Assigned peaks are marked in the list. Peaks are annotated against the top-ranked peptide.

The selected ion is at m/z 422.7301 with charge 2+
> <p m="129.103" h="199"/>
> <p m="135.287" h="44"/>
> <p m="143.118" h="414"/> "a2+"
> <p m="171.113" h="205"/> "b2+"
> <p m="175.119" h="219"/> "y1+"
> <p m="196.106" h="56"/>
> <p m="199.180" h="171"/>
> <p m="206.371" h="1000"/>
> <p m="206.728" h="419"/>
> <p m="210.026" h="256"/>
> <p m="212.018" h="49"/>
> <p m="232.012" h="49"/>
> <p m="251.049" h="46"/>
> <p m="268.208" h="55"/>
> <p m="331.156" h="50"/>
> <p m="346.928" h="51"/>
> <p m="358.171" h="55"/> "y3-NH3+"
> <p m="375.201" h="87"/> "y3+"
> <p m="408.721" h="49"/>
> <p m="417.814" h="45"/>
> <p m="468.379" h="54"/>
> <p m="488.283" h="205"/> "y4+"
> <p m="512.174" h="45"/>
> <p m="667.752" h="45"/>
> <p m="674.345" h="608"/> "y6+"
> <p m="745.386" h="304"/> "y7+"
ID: VAGEIAER, 99%
Formula: C35H61N11O13 | Precursor error: +0.7 ppm | Share of listed intensity explained: 44% | Backbone bonds with an ion: 5 of 7 | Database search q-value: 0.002 | Source protein: ORC1-type DNA replication protein (cdc6, P81413)

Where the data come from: Sample from Pyrococcus furiosus. Sample details: strain: HisOnly; material: His-tag affinity eluate from cell lysate; genotype: plasmid expressing 6xHis-tag only; treatment: pulldown bait: His-tag only (control); time: 12 hours growth; medium: half-strength SME with yeast extract, peptone, pyruvate; setting: 95 °C, anaerobic. The digestion used trypsin. The instrument was Q Exactive HF.